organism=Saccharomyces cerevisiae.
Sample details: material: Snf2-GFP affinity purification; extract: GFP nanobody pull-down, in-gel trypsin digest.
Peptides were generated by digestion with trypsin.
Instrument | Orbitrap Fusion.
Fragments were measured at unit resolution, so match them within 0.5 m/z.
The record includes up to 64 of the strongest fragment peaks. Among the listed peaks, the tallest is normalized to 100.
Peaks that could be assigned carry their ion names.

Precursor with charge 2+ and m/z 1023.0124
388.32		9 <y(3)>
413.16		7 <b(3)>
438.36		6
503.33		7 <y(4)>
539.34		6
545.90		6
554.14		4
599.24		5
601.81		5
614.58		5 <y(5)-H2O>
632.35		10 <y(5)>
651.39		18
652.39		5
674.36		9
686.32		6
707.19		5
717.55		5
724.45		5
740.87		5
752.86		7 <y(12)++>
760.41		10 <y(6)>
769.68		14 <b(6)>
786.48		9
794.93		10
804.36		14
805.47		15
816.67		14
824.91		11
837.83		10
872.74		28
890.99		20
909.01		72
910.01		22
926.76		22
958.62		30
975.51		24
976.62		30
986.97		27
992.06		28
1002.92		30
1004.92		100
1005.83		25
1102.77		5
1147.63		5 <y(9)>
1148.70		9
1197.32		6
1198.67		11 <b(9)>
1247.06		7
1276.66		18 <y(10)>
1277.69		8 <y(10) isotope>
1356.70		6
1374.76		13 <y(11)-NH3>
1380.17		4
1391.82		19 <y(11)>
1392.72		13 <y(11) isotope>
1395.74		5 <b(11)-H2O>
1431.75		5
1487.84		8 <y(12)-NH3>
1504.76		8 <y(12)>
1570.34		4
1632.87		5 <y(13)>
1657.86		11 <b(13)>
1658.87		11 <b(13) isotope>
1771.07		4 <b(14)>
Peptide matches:
  ILE(cam)QIDENWSKEDLQK (prob. 80%)
  (cam)-ILEQIDENWSKEDLQK (prob. 10%)
The doubt is over which residue is modified.
Observed mass: 2044.010 Da